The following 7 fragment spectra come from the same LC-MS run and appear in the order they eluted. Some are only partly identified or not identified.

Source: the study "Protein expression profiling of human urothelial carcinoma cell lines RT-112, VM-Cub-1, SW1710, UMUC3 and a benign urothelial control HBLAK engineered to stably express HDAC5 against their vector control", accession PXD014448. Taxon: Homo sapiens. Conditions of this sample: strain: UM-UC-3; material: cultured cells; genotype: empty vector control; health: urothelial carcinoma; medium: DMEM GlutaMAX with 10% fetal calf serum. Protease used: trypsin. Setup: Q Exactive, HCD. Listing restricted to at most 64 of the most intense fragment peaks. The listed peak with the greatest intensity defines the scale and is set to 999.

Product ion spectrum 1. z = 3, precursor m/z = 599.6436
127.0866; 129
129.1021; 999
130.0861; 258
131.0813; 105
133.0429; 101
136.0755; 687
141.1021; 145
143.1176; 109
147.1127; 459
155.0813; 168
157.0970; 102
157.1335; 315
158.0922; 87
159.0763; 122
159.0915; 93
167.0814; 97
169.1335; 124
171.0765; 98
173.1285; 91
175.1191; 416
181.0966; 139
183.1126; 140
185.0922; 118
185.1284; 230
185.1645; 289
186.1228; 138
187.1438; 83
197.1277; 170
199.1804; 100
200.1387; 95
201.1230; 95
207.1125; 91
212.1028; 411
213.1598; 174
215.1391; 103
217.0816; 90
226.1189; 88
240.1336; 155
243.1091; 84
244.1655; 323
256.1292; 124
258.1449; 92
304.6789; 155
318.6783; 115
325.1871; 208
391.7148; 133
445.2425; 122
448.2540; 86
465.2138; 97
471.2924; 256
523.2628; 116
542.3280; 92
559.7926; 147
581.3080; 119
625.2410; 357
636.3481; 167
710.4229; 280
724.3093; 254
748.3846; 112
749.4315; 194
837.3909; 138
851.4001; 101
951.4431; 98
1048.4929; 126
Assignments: 147.1127 [y1], 465.2138 [y4], 625.2410 [y5], 724.3093 [y6], 837.3909 [y7], 951.4431 [y8], 1048.4929 [y9], 186.1228 [b1], 523.2628 [b4], 636.3481 [b5], 318.6783 [b5^2+], 749.4315 [b6], 129.1021 [y1-H2O], 130.0861 [y1-NH3], 200.1387 [y2-H2O], 201.1230 [y2-NH3], 240.1336 [b2-NH3], 325.1871 [LPN internal], 133.0429 [C(cam) immonium]
First choice: [Carbamidomethyl]-KAHEILPNLVC[Carbamidomethyl]C[Carbamidomethyl]SAK
ID confidence: 55%
Other candidates: K[Carbamidomethyl]AHEILPNLVC[Carbamidomethyl]C[Carbamidomethyl]SAK, probability 10%; KAH[Carbamidomethyl]EILPNLVC[Carbamidomethyl]C[Carbamidomethyl]SAK, probability 5%; another sequence or form, probability 30%
The peaks do not settle the modification site.
Observed mass: 1795.909 Da

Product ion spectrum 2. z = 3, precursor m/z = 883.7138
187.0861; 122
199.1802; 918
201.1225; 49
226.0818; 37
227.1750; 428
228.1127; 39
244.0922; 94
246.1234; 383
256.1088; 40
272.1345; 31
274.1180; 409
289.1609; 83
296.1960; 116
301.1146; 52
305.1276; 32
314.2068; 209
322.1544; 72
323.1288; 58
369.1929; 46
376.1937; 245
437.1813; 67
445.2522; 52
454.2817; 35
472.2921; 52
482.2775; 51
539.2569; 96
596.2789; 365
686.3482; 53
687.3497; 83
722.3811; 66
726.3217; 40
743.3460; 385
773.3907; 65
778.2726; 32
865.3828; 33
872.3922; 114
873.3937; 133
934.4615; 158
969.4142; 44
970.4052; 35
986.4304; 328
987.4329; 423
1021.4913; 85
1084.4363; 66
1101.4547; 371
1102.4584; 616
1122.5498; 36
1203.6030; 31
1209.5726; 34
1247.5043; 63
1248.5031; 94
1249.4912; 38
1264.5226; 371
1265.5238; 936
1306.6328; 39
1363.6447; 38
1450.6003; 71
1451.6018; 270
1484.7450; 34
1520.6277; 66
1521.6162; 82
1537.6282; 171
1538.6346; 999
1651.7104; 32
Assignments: 934.4615 [b8], 1021.4913 [b9], 1101.4547 [b19^2+], 1450.6003 [b13-NH3], 1451.6018 [b13-NH3 M+1]
First choice: RIAVEYSDSEDDSEFDEVDWLE picked at isotope +1
ID confidence: 55%
Other candidates: another sequence or form, probability 45%
Observed mass: 2648.120 Da (M+1 peak)

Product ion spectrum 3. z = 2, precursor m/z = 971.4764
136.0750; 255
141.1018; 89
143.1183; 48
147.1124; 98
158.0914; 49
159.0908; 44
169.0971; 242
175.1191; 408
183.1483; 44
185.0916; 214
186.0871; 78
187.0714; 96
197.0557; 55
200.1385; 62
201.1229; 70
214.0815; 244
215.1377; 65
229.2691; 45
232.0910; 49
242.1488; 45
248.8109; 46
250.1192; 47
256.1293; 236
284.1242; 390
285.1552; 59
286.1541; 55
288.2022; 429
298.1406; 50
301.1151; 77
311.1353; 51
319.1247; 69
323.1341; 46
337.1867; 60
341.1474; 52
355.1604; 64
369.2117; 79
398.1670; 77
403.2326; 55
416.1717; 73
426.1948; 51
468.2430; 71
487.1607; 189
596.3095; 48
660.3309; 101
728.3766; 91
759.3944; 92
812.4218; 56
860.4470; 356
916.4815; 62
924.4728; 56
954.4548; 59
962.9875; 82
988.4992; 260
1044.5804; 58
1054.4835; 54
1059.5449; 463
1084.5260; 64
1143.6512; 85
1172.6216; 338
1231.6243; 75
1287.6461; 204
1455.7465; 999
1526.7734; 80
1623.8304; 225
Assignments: 175.1191 [y1], 288.2022 [y2], 403.2326 [y3], 660.3309 [y5], 759.3944 [y6], 860.4470 [y7], 988.4992 [y8], 1059.5449 [y9], 1172.6216 [y10], 1287.6461 [y11], 1455.7465 [y13], 728.3766 [y13^2+], 1526.7734 [y14], 1623.8304 [y15], 812.4218 [y15^2+], 232.0910 [b2], 319.1247 [b3], 416.1717 [b4], 954.4548 [b10], 158.0914 [y1-NH3], 214.0815 [b2-H2O], 301.1151 [b3-H2O], 398.1670 [b4-H2O], 141.1018 [PA-CO internal], 169.0971 [PA internal], 185.0916 [SP internal], 187.0714 [AD internal], 201.1229 [TV internal], 256.1293 [SPA internal], 284.1242 [PAD internal], 337.1867 [PAPA internal], 355.1604 [APAD internal], 468.2430 [PADIA internal]
First choice: [Carbamidomethyl]-SSSPAPADIAQTVQEDLR
ID confidence: 70%
Other candidates: another sequence or form, probability 30%
Observed mass: 1940.938 Da

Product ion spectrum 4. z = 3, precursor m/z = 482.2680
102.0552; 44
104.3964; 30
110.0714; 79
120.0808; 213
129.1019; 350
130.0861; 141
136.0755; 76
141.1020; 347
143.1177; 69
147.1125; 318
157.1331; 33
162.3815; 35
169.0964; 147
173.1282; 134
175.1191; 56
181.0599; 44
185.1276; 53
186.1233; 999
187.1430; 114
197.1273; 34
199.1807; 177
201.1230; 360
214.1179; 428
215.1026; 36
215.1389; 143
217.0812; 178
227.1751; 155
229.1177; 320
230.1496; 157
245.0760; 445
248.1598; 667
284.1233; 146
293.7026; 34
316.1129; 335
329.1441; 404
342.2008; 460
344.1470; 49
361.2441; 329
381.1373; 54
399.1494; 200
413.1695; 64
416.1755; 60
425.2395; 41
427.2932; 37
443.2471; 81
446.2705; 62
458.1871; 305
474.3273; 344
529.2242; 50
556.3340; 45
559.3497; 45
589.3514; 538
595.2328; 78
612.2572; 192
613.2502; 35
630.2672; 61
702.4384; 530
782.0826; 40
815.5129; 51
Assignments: 147.1125 [y1], 248.1598 [y2], 361.2441 [y3], 474.3273 [y4], 589.3514 [y5], 702.4384 [y6], 214.1179 [b2], 329.1441 [b3], 458.1871 [b4], 529.2242 [b5], 630.2672 [b6], 129.1019 [y1-H2O], 130.0861 [y1-NH3], 230.1496 [y2-H2O], 612.2572 [b6-H2O], 186.1233 [a2], 187.1430 [TI-CO internal], 197.1273 [TI-H2O internal], 199.1807 [II-CO internal], 201.1230 [ID-CO internal], 215.1026 [VD internal], 215.1389 [TI internal], 217.0812 [DE-CO internal], 227.1751 [II internal], 229.1177 [ID internal], 245.0760 [DE internal], 316.1129 [DEA internal], 342.2008 [IID internal], 344.1470 [VDE internal], 443.2471 [TIID internal], 102.0552 [E immonium]
First choice: [Carbamidomethyl]-GVDEATIIDILTK
ID confidence: 75%
Other candidates: another sequence or form, probability 25%
Observed mass: 1443.782 Da

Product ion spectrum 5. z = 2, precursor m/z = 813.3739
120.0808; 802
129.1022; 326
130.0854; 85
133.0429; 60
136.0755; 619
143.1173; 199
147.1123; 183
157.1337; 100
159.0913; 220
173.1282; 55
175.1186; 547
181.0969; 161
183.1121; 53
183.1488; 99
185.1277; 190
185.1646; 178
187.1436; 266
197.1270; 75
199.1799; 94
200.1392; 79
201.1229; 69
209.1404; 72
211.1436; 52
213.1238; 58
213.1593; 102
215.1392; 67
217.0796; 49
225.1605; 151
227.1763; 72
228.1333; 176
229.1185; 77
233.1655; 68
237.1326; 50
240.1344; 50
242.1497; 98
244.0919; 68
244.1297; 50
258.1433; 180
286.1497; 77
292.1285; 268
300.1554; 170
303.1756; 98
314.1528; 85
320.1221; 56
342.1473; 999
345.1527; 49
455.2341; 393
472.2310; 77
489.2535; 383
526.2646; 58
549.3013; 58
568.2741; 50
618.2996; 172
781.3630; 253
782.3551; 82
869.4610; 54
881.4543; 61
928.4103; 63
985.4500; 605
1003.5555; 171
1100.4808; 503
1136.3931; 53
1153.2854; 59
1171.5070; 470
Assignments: 175.1186 [y1], 303.1756 [y2], 489.2535 [y3], 618.2996 [y4], 781.3630 [y5], 985.4500 [y7], 1100.4808 [y8], 1171.5070 [y9], 342.1473 [b3], 455.2341 [b4], 526.2646 [b5], 286.1497 [y2-NH3], 472.2310 [y3-NH3], 314.1528 [a3], 157.1337 [LA-CO internal], 185.1277 [LA internal], 185.1646 [VL-CO internal], 213.1593 [VL internal], 244.0919 [ADG internal], 300.1554 [LAD internal], 320.1221 [DGF internal], 120.0808 [F immonium], 136.0755 [Y immonium], 159.0913 [W immonium]
First choice: C[Pyro-carbamidomethyl]VVLADGFYEWQR
ID confidence: 70%
Other candidates: another sequence or form, probability 30%
Observed mass: 1624.733 Da

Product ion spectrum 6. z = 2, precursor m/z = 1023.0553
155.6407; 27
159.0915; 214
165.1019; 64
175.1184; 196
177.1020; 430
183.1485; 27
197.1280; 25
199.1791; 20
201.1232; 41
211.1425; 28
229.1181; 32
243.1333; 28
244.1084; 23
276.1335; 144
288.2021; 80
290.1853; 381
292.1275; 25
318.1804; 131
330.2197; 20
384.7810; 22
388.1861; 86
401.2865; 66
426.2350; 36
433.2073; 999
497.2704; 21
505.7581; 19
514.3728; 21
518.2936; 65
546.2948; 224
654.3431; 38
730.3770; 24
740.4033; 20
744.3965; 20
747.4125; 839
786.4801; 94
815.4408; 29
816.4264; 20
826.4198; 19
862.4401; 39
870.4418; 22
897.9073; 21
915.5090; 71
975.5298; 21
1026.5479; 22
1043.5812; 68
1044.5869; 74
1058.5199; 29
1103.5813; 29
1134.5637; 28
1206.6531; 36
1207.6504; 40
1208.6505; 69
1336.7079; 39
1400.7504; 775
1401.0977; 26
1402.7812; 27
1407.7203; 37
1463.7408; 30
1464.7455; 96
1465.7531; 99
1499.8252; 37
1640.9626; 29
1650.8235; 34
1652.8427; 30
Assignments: 175.1184 [y1], 747.4125 [y6], 862.4401 [y7], 975.5298 [y8], 1103.5813 [y9], 1400.7504 [y12], 1499.8252 [y13], 318.1804 [b2], 433.2073 [b3], 546.2948 [b4], 177.1020 [a1], 290.1853 [a2], 518.2936 [a4], 197.1280 [VP internal], 201.1232 [SL internal], 229.1181 [LD internal], 426.2350 [PSLQ internal], 654.3431 [PSLQLD internal]
First choice: [Carbamidomethyl]-FLDLVPSLQLDPAQIYR
ID confidence: 75%
Other candidates: another sequence or form, probability 25%
Observed mass: 2044.096 Da

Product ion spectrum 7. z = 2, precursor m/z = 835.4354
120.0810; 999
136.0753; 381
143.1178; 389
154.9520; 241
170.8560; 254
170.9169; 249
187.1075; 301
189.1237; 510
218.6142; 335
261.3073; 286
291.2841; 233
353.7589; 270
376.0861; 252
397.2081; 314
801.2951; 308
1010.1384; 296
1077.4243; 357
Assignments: none
First choice: unassigned
Observed mass: 1668.856 Da